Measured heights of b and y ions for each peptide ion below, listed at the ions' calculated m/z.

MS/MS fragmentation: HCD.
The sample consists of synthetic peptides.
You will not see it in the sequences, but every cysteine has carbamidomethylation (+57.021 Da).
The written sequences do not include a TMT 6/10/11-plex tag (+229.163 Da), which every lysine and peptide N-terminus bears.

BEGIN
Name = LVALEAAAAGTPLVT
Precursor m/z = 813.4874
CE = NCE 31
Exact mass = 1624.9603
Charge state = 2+
219.134 = 200 y2
332.218 = 20 y3
343.254 = 80 b1
429.271 = 999 y4
442.323 = 120 b2
513.360 = 160 b3
530.318 = 40 y5
626.444 = 220 b4
658.377 = 20 y7
755.486 = 440 b5
826.524 = 539 b6
897.561 = 879 b7
968.598 = 979 b8
1039.635 = 759 b9
1096.656 = 420 b10
1197.704 = 739 b11
1407.841 = 20 b13
END

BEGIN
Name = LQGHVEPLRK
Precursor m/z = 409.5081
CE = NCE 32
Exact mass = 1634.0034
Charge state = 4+
248.176 = 430 y4+++
333.200 = 340 b4++
343.254 = 140 b1
369.899 = 190 y7+++
371.760 = 549 y4++
376.276 = 190 y1
382.734 = 80 b5++
388.907 = 50 y8+++
420.586 = 30 b9+++
436.282 = 390 y5++
447.256 = 120 b6++
471.313 = 220 b2
485.816 = 999 y6++
495.782 = 60 b7++
528.334 = 480 b3
554.345 = 130 y7++
582.856 = 200 y8++
646.885 = 50 y9++
665.393 = 130 b4
END

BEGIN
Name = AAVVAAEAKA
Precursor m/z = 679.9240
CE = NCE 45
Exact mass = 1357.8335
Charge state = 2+
301.207 = 629 b1
372.244 = 999 b2
447.313 = 190 y2
471.313 = 829 b3
518.350 = 160 y3
570.381 = 340 b4
641.418 = 300 b5
647.393 = 60 y4
712.456 = 110 b6
718.430 = 100 y5
789.467 = 70 y6
841.498 = 90 b7
912.535 = 40 b8
END

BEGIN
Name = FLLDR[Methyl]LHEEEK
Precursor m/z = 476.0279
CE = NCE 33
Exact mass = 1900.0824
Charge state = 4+
376.276 = 460 y1
377.239 = 80 b1
380.236 = 90 b7+++
395.226 = 50 y7+++
423.250 = 210 b8+++
444.779 = 130 b5++
466.264 = 240 b9+++
490.323 = 130 b2
501.321 = 230 b6++
505.318 = 460 y2
509.279 = 130 b10+++
569.850 = 999 b7++
634.361 = 460 y3
649.849 = 50 y8++
698.893 = 70 b9++
706.391 = 50 y9++
718.434 = 60 b4
762.933 = 30 y10++
763.404 = 70 y4
END

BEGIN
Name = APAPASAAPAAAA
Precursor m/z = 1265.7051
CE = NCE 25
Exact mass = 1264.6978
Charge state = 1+
301.207 = 150 b1
398.260 = 20 b2
469.297 = 300 b3
471.256 = 220 y6
542.293 = 50 y7
724.419 = 270 b6
795.456 = 999 b7
797.415 = 240 y10
868.452 = 10 y11
963.546 = 110 b9
965.505 = 549 y12
1034.583 = 200 b10
1105.620 = 230 b11
1176.657 = 220 b12
END

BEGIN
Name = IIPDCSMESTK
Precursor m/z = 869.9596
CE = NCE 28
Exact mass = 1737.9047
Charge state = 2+
343.254 = 559 b1
376.276 = 120 y1
456.338 = 999 b2
477.323 = 60 y2
564.355 = 140 y3
642.294 = 90 y9++
668.418 = 220 b4
693.398 = 40 y4
698.836 = 120 y10++
824.439 = 60 y5
828.449 = 30 b5
911.471 = 40 y6
1046.521 = 20 b7
1071.501 = 200 y7
1175.564 = 60 b8
1186.528 = 20 y8
1283.581 = 809 y9
1363.644 = 20 b10
1396.665 = 170 y10
END

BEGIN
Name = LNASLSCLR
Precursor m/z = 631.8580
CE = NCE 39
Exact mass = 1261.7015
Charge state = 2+
175.119 = 999 y1
288.203 = 150 y2
343.254 = 539 b1
368.195 = 70 y6++
448.234 = 50 y3
457.297 = 370 b2
528.334 = 270 b3
535.266 = 100 y4
615.366 = 659 b4
648.350 = 100 y5
728.450 = 370 b5
735.382 = 170 y6
806.419 = 190 y7
815.482 = 370 b6
920.462 = 569 y8
975.513 = 190 b7
END

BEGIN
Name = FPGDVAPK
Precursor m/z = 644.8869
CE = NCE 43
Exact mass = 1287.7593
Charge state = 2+
376.276 = 230 y1
377.239 = 440 b1
473.328 = 999 y2
474.291 = 10 b2
531.313 = 20 b3
544.366 = 180 y3
643.434 = 80 y4
646.340 = 300 b4
745.408 = 80 b5
758.461 = 20 y5
815.482 = 30 y6
816.445 = 60 b6
912.535 = 110 y7
END

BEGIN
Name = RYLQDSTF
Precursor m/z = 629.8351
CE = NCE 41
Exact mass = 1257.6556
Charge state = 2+
166.086 = 320 y1
267.134 = 120 y2
386.271 = 140 b1
395.742 = 150 b4++
453.256 = 999 b5++
496.772 = 90 b6++
547.296 = 40 b7++
549.335 = 60 b2
662.419 = 160 b3
790.477 = 100 b4
905.504 = 270 b5
END

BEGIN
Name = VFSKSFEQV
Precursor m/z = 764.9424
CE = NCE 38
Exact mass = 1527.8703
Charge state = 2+
118.086 = 20 y1
246.145 = 60 y2
329.239 = 789 b1
460.802 = 240 b4++
476.307 = 310 b2
504.318 = 290 b5++
563.339 = 140 b3
577.852 = 300 b6++
642.374 = 999 b7++
706.403 = 400 b8++
920.597 = 30 b4
966.546 = 80 y6
1007.629 = 40 b5
1053.578 = 150 y7
1154.697 = 30 b6
1200.646 = 340 y8
1283.740 = 40 b7
END

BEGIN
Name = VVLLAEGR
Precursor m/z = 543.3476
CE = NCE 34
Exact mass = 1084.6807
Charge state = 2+
175.119 = 250 y1
232.140 = 999 y2
329.239 = 519 b1
361.183 = 20 y3
428.307 = 330 b2
432.220 = 80 y4
541.391 = 529 b3
545.304 = 150 y5
654.475 = 589 b4
658.388 = 260 y6
725.512 = 549 b5
757.457 = 659 y7
854.555 = 609 b6
911.576 = 110 b7
END

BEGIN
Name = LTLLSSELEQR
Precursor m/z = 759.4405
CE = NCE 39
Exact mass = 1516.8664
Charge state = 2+
175.119 = 505 y1
303.178 = 999 y2
343.254 = 571 b1
432.220 = 44 y3
444.302 = 483 b2
545.304 = 296 y4
557.386 = 483 b3
670.470 = 318 b4
674.347 = 33 y5
757.502 = 187 b5
761.379 = 77 y6
844.534 = 99 b6
848.411 = 230 y7
961.495 = 176 y8
973.577 = 285 b7
1074.579 = 143 y9
1086.661 = 99 b8
1175.627 = 296 y10
1215.703 = 110 b9
1343.762 = 88 b10
END

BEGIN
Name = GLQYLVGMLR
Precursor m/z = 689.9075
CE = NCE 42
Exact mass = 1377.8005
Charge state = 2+
175.119 = 999 y1
287.192 = 460 b1
288.203 = 130 y2
400.276 = 330 b2
419.243 = 40 y3
476.265 = 180 y4
528.334 = 779 b3
575.333 = 120 y5
688.417 = 110 y6
691.398 = 959 b4
804.482 = 559 b5
851.481 = 140 y7
903.550 = 140 b6
960.572 = 360 b7
979.539 = 110 y8
1091.612 = 50 b8
1092.623 = 80 y9
END

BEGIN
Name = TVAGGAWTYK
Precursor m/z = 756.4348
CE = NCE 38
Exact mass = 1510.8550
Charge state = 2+
331.218 = 829 b1
376.276 = 999 y1
430.286 = 589 b2
501.323 = 380 b3
539.339 = 420 y2
558.345 = 160 b4
615.366 = 350 b5
640.387 = 490 y3
686.403 = 549 b6
826.466 = 230 y4
872.483 = 180 b7
897.503 = 170 y5
1011.546 = 190 y7
1082.583 = 240 y8
END